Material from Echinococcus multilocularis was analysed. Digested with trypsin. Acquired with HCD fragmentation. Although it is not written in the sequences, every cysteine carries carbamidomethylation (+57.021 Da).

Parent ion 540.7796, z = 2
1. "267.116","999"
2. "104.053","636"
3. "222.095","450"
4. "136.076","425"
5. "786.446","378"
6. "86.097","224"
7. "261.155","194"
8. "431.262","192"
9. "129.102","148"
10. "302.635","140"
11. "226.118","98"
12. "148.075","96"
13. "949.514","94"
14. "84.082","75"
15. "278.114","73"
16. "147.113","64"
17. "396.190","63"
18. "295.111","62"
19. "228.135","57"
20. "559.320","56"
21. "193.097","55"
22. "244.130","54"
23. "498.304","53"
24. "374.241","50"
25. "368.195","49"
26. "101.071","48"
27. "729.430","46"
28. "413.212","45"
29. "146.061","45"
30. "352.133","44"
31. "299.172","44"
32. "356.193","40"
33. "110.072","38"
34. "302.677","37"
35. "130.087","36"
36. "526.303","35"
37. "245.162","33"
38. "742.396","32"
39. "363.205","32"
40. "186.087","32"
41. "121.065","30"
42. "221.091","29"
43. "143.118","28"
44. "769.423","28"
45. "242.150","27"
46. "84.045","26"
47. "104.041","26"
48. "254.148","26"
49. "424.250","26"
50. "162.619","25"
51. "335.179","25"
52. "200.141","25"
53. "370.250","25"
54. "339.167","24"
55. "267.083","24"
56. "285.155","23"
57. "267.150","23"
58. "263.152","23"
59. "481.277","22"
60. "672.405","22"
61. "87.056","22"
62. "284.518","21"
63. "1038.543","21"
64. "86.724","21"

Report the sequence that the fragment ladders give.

Taking the precursor at m/z 540.7796 with its charge of 2+, we get a neutral mass of 1079.545 Da.

y ions, from the C-terminus, starting at water plus a proton (19.018):
y1 147.113: +128.095 = K
y2 261.155: +114.042 = N
y3 374.241: +113.086 = L/I
y4 431.262: +57.021 = G
y5 559.320: +128.058 = Q
y6 672.405: +113.085 = L/I
y7 729.430: +57.025 = G
y8 786.446: +57.016 = G
y9 949.514: +163.068 = Y
From the end of the y ladder to the whole peptide (MH+): 131.04 = M

For the b series, read from the N-terminus and start from a proton (1.007):
b2 295.111: +294.104 = possibly F + M(+15.99), or M + Y
b3 352.133: +57.022 = G

This spectrum was matched to MYGGLQGLNK, which has a computed mass of 1079.543 Da. These steps cannot tell L from I.

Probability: 99%
Peak assignments: imm Q-NH3 at 84.045, imm K-NH3 at 84.082, imm L/I at 86.097, imm N at 87.056, imm Q at 101.071, imm M at 104.053, y1-H2O at 129.102, y1-NH3 at 130.087, imm Y at 136.076, y1 at 147.113, internal QG at 186.087, internal YG-CO at 193.097, internal LN-CO at 200.141, internal YG at 221.091, internal LN at 228.135, internal LQ at 242.150, y2-NH3 at 244.130, y2 at 261.155, a2 at 267.116, internal YGG at 278.114, internal GLN at 285.155, b2 at 295.111, internal GLQ at 299.172, b3 at 352.133, internal GGLQ at 356.193, y3 at 374.241, internal QGLN at 413.212, y4 at 431.262, y5 at 559.320, y6 at 672.405, y7 at 729.430, y8-NH3 at 769.423, y8 at 786.446, y9 at 949.514